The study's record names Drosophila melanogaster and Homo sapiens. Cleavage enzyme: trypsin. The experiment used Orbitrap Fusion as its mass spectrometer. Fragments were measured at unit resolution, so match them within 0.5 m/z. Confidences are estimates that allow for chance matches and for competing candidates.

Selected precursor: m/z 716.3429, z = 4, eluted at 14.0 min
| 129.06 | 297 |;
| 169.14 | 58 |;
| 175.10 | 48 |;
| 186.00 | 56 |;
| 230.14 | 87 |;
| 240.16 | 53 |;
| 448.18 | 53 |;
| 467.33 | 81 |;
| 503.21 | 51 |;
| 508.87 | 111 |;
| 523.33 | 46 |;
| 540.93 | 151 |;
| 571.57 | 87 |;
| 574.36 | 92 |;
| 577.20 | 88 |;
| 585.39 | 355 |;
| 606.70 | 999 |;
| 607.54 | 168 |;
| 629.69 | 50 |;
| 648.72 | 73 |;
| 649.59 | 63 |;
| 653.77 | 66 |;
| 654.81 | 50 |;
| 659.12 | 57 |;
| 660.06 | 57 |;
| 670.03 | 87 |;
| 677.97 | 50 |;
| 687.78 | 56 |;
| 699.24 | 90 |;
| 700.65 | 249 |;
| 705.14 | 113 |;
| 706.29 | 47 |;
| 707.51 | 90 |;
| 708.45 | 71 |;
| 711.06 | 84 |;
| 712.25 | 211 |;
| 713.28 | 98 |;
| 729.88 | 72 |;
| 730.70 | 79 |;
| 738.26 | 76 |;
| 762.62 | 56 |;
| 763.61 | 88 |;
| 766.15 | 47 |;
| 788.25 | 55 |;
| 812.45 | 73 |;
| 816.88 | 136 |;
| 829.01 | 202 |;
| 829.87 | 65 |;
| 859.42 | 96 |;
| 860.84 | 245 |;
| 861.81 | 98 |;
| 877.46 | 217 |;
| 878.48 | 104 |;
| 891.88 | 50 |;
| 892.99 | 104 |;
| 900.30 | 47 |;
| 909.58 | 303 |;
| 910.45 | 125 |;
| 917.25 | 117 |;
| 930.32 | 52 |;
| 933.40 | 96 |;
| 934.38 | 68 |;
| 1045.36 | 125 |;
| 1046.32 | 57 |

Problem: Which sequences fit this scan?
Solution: ANTKDEEEKPPVVETDM[Oxidation]PMKESVSR (confidence 95%)

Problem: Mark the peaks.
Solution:
m/z 606.70: y16^3
m/z 909.58: y16^2
m/z 860.84: y15^2
m/z 540.93: y9^2
m/z 816.88: y21^3
m/z 1045.36: b9
m/z 917.25: b8
m/z 705.14: y6
m/z 508.87: y13^3
m/z 933.40: y8
m/z 859.42: y22^3
m/z 574.36: y15^3
m/z 577.20: y5
m/z 571.57: b10^2
m/z 670.03: b12^2
m/z 467.33: y8^2
m/z 648.72: y11^2
m/z 812.45: y14^2
m/z 934.38: y8+i
m/z 659.12: b6
m/z 1046.32: b9+i
m/z 186.00: b2
m/z 788.25: b7
m/z 448.18: y4
m/z 891.88: b16^2
m/z 175.10: y1
m/z 706.29: y6+i
m/z 523.33: b9^2

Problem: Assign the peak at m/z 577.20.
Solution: The ion at m/z 577.20 is y5, corresponding to the last 5 residues (ESVSR), charge 1+.

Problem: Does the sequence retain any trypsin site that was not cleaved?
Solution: Yes, 2; the enzyme did not cut after K4 and K20.